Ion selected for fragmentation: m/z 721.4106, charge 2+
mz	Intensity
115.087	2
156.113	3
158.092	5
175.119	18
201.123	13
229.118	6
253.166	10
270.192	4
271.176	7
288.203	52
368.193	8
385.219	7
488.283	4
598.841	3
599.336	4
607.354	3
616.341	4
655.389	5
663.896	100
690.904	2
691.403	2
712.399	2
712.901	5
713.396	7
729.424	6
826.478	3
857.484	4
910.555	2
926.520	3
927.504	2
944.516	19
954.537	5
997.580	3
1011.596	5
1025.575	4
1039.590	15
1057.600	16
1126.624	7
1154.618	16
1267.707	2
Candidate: DLRISQLQAELR (near certain, 99%)
Formula: C61H108N20O20 | Error: +1.2 ppm | Backbone bonds with an ion: 11 of 11 | Species: Homo sapiens | Precursor neutral mass: 1440.807 Da
Marked peaks: 175.12 (y1+), 288.20 (y2+), 488.28 (y4+), 616.34 (y5+), 729.42 (y6+), 857.48 (y7+), 944.52 (y8+), 1057.60 (y9+), 607.35 (y10++), 663.90 (y11++), 229.12 (b2+), 385.22 (b3+), 713.40 (b6+), 826.48 (b7+), 954.54 (b8+), 1025.58 (b9+), 1154.62 (b10+), 1267.71 (b11+), 158.09 (y1-NH3+), 270.19 (y2-H2O+), 271.18 (y2-NH3+), 1039.59 (y9-H2O+), 598.84 (y10-NH3++), 655.39 (y11-NH3++), 368.19 (b3-NH3+), 201.12 (a2+), 997.58 (a9+), 1126.62 (a10+), 712.40 (precursor-H2O++), 712.90 (precursor-NH3++)

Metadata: Organism of origin: Homo sapiens. The digest was prepared with trypsin. Tandem mass spectra were obtained by HCD.